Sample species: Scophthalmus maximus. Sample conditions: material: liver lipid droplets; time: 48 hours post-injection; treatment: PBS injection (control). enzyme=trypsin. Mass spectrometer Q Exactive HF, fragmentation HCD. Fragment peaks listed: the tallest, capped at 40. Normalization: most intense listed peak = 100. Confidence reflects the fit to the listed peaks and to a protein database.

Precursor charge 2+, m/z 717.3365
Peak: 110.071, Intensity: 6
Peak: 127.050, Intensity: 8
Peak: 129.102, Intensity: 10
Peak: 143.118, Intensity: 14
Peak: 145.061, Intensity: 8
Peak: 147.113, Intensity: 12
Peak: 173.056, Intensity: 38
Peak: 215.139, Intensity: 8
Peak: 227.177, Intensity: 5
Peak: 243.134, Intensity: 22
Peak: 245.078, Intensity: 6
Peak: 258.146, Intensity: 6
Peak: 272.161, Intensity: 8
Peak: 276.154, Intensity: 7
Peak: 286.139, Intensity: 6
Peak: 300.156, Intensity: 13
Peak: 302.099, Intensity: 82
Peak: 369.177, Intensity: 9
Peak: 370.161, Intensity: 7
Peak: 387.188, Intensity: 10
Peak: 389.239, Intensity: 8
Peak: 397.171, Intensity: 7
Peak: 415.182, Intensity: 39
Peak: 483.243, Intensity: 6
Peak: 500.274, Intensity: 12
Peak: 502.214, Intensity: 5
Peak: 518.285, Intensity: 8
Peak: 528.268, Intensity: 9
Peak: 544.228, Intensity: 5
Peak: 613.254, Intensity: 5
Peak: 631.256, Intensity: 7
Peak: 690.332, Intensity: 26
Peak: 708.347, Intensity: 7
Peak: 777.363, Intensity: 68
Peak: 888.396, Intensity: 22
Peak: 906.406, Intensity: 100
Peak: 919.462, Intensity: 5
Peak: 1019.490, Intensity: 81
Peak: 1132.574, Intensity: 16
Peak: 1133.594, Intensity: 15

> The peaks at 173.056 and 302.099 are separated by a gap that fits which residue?
Delta = 129.043; match: glutamate (E) (residue mass 129.043).

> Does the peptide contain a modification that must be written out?
Negative.

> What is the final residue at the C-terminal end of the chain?
Lysine, symbol K.

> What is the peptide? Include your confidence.
1. GDELLESGDELEK, 99%

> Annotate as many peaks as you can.
- y1-H2O, 129.10
- a2, 145.06
- y1, 147.11
- b2, 173.06
- internal EL-CO, 215.14
- internal LL, 227.18
- internal EL, 243.13
- internal DE, 245.08
- y2-H2O, 258.15
- y2, 276.15
- b3, 302.10
- a4, 387.19
- y3, 389.24
- b4-H2O, 397.17
- b4, 415.18
- y4-H2O, 500.27
- y4, 518.29
- b5, 528.27
- y6, 690.33
- y7, 777.36
- y8-H2O, 888.40
- y8, 906.41
- y9, 1019.49
- y10, 1132.57

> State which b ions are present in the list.
b2, b3, b4 and b5.

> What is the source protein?
Metaxin-1 (F2P81_025571, A0A6A4RPR2), residues 105 to 117; number of other genes with the same peptide: 1.

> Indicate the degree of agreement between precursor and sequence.
The error is +1.1 ppm, given a calculated m/z of 717.3357.